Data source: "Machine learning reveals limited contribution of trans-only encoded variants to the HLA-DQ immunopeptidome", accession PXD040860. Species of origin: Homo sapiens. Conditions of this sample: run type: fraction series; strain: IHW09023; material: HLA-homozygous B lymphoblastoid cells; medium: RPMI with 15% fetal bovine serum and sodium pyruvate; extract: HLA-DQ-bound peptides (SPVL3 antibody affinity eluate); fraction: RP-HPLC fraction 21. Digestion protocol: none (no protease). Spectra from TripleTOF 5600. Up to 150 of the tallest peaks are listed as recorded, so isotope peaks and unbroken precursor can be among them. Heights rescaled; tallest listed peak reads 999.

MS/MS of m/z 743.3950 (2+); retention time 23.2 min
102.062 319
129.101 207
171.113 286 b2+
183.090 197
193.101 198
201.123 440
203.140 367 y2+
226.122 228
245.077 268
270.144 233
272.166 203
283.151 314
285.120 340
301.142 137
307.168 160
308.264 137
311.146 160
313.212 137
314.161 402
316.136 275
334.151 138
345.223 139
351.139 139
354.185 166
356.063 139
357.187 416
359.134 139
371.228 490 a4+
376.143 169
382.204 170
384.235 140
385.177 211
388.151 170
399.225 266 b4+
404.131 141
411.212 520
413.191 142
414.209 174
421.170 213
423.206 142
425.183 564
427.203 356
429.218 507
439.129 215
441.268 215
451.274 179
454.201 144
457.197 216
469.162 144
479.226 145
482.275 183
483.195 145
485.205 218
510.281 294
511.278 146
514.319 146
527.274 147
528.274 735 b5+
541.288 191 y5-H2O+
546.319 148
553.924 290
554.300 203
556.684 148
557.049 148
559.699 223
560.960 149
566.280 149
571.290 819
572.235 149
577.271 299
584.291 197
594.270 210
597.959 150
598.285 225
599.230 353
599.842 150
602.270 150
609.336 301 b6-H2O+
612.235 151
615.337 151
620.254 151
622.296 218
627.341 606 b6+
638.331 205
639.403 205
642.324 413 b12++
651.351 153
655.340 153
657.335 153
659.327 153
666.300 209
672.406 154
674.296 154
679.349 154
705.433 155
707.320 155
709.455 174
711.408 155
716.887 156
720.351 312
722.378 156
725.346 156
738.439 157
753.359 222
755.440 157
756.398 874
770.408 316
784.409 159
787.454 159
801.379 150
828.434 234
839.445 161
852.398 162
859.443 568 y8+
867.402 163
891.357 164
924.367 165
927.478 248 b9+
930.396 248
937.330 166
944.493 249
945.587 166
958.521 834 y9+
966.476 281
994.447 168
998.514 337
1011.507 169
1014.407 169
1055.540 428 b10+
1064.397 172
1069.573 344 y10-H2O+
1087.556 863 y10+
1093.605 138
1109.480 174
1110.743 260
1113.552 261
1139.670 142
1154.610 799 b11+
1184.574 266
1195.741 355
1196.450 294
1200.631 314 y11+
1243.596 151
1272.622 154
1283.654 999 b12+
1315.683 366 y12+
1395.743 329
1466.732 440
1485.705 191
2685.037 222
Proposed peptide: VADIEVDGKQVELA (firm, 99%)
Chemical formula: C64H108N16O24
Share of listed intensity explained: 25%
Bond coverage: 9 of 13
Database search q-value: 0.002
Observed mass: 1484.775 Da
Residues the ladder does not order: V1-A2, D7-K9, L13-A14